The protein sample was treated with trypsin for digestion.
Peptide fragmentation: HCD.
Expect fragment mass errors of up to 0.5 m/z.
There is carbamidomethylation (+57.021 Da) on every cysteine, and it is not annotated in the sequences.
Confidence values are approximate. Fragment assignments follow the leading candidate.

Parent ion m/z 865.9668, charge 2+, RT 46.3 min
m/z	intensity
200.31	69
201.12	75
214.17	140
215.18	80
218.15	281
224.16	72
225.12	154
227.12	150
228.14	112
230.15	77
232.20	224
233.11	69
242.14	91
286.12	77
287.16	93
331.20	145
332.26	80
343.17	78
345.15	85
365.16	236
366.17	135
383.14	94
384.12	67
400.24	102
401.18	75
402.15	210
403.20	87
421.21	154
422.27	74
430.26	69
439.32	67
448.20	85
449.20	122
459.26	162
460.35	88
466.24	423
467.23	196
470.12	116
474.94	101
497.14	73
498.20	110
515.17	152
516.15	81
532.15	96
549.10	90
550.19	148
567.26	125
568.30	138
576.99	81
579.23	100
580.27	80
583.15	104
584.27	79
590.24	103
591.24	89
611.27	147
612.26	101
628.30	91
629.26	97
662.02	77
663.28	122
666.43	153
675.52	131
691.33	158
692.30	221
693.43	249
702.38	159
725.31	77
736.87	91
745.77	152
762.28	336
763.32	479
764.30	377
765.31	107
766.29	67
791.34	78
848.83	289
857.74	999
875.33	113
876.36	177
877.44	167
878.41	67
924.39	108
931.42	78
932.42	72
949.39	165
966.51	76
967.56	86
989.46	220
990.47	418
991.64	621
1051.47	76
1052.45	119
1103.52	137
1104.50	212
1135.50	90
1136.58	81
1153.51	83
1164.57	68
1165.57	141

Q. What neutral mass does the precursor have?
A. Multiplying (m/z − 1.00728) by 2 gives a neutral mass of 1729.919 Da.

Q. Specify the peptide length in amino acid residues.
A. Residues: 15.

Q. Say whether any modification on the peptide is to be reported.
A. No.

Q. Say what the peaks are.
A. 218.15 (y2 +AK), 365.16 (y3 +F), 579.23 (y5 +IT), 1051.47 (y9), 1164.57 (y10 +I), 242.14 (b2 +QL), 567.26 (b5 +SHT), 966.51 (b9), 201.12 (y2-NH3), 224.16 (b2-H2O), 225.12 (b2-NH3), 550.19 (b5-NH3), 663.28 (b6-NH3), 791.34 (b7-NH3), 949.39 (b9-NH3), 1135.50 (b10-NH3), 214.17 (a2), 448.20 (b4-H2O or y4-H2O), 449.20 (b4-NH3 or y4-NH3), 466.24 (y4 or b4), 1136.58 (b10-NH3 isotope)

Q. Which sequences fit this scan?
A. QLSHTIQSAWITFAK (almost certain, 99%)